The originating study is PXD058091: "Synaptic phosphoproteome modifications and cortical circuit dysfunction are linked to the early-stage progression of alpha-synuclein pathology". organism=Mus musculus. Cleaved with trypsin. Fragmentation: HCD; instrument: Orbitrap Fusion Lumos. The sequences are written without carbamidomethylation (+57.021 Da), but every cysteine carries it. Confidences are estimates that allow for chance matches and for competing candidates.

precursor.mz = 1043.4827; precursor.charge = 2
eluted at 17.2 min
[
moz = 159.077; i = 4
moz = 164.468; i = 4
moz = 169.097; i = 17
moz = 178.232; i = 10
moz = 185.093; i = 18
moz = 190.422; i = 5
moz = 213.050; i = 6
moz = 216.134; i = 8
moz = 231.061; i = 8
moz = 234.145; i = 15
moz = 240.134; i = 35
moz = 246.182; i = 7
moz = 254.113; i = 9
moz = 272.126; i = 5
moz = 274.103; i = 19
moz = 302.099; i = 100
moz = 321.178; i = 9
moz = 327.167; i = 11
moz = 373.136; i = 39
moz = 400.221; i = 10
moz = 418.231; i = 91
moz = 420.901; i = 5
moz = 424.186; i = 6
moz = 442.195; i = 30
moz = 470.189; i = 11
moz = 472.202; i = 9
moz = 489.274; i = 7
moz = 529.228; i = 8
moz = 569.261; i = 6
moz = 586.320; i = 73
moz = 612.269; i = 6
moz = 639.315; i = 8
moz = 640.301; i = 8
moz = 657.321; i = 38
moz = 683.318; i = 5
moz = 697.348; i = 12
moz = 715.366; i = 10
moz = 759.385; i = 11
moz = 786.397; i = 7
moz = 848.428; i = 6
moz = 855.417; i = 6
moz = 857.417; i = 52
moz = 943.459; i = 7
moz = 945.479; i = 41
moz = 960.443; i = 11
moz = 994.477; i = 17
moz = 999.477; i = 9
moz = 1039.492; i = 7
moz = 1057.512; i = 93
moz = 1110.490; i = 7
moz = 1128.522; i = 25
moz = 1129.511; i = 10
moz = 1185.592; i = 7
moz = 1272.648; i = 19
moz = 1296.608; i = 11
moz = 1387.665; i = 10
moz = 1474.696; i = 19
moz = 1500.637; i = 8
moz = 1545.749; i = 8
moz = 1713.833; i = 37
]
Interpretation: (+27.99)-SDAAPAASDSKPSSAEPAPSSK
How sure: 0.90
Elemental formula: C85H136N24O37; Mass error: +0.5 ppm; Bonds covered: 17 of 21; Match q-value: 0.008; Source protein: Brain acid soluble protein 1 (Basp1, Q91XV3); Location: 160-181; Measured neutral mass: 2084.951 Da; Stretches of unproven order: S1-D2, P12-S14, S21-K22
Matched peaks:
  159.077 internal-AS
  169.097 internal-AP
  185.093 internal-PS
  213.050 b2-H2O
  216.134 y2-H2O
  231.061 b2
  234.145 y2
  240.134 internal-AAP
  254.113 internal-PSS-H2O
  272.126 internal-PSS
  274.103 a3
  302.099 b3
  321.178 y3
  327.167 internal-PAAS
  373.136 b4
  400.221 y4-H2O
  418.231 y4
  442.195 a5
  470.189 b5
  472.202 internal-PSSAE
  489.274 y5
  529.228 internal-PAASDS
  569.261 internal-PSSAEP
  586.320 y6
  612.269 b7
  697.348 y7-H2O
  715.366 y7
  786.397 y8
  848.428 y18-H2O²⁺
  855.417 y9-H2O
  857.417 y18²⁺
  1039.492 y11-H2O
  1057.512 y11
  1185.592 y12
  1272.648 y13
  1387.665 y14
  1474.696 y15
  1500.637 b16
  1545.749 y16
  1713.833 y18